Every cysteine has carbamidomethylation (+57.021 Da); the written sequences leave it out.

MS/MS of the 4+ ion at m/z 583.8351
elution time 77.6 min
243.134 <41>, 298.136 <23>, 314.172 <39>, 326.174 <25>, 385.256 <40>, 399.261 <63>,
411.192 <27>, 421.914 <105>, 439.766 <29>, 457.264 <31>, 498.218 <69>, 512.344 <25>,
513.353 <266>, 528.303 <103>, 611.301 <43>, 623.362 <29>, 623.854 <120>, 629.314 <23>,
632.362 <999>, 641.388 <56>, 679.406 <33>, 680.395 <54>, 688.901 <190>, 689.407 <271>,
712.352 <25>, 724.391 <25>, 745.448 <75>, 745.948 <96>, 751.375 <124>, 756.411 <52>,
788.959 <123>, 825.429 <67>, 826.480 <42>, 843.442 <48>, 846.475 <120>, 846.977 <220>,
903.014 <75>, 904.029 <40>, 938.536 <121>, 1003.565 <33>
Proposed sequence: not identified
Neutral mass: 2331.311 Da

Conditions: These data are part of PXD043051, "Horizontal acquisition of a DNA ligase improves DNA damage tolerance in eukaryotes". The sample was prepared from Adineta vaga. Recorded for this sample: material: whole animal soluble protein extract. Digested with trypsin. Instrument used: timsTOF Pro.